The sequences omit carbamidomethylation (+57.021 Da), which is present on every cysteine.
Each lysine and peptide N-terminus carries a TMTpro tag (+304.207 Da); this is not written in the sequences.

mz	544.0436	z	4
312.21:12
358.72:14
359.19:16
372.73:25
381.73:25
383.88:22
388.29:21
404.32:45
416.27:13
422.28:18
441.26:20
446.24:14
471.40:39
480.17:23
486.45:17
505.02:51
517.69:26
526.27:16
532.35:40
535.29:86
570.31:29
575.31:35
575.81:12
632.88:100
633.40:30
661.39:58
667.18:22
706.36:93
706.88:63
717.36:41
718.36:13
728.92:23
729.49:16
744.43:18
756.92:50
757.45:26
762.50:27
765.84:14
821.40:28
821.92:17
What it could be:
#1 VQETFDKFEEHR (confidence 99%)
Calculated monoisotopic mass: 2172.1461 Da
Precursor error: -0.4 ppm
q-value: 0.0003
Organism: Streptomyces formicae
Order not shown by the fragments: H11-R12
Annotation:
312.21 y_2
441.26 y_3
570.31 y_4
717.36 y_5
359.19 y_5++
575.31 y_6++
632.88 y_7++
706.36 y_8++
471.40 y_8+++
756.92 y_9++
505.02 y_9+++
821.40 y_10++
404.32 b_1
532.35 b_2
661.39 b_3
762.50 b_4
728.92 b_7++
744.43 b_4-H2O
718.36 y_5 isotope

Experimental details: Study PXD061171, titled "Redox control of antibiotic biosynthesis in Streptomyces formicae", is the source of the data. Sample origin: Streptomyces formicae. Recorded for this sample: material: whole-cell biomass; medium: SFM agar; time: 5 days growth. Proteins were digested with trypsin. Peptides were fragmented with CID and the spectra were recorded on Orbitrap Eclipse. MS2 resolution: low (0.5 m/z tolerance).